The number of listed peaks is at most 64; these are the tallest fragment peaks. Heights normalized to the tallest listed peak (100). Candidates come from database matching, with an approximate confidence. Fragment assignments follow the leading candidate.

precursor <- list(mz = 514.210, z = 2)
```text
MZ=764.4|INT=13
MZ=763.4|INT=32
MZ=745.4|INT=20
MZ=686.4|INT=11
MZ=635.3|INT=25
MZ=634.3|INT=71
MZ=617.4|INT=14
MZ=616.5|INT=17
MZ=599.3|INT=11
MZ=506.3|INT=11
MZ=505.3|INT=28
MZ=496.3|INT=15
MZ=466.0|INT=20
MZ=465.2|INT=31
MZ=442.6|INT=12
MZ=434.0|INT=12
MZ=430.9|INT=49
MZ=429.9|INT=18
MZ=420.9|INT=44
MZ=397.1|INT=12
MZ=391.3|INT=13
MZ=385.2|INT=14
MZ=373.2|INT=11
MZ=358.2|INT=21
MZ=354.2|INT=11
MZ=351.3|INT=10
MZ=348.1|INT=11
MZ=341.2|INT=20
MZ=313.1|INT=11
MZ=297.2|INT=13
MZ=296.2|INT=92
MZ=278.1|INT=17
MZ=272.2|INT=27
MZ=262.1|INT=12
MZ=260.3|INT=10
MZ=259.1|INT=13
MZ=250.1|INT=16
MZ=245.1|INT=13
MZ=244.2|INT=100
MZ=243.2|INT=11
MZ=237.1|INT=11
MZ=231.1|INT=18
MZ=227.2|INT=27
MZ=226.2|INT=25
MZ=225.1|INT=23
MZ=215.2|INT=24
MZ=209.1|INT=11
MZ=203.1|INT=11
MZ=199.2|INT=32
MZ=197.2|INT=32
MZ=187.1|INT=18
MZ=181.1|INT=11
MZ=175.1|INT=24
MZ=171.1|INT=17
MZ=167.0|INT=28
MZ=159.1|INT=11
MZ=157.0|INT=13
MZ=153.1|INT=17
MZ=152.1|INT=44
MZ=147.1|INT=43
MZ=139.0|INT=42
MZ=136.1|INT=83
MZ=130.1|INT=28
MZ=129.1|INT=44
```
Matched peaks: [(147.1, "y1+"), (244.2, "y2+"), (358.2, "y3+"), (634.3, "y5+"), (763.4, "y6+"), (430.9, "y7++"), (129.1, "y1-H2O+"), (226.2, "y2-H2O+"), (227.2, "y2-NH3+"), (341.2, "y3-NH3+"), (745.4, "y6-H2O+"), (167.0, "b2-H3PO4+"), (296.2, "b3-H3PO4+"), (686.4, "b6-H3PO4+"), (237.1, "a2+"), (465.2, "p-H3PO4++"), (635.3, "y5+ 13C"), (764.4, "y6+ 13C")]
Rank 1: S[+79.9663]PEEFNPK
Certainty: 99%
Close rivals: none found
Modifications: phosphorylation on S1
Calculated monoisotopic mass: 1026.4059 Da
From protein: TBC1 domain family member 9 (Tbc1d9, Q3UYK3)
Organism: Mus musculus
Neutral mass: 1026.405 Da

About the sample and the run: Source organism: Mus musculus. Instrument = Orbitrap Fusion Lumos. Low-resolution MS/MS; allow 0.5 m/z on fragment masses.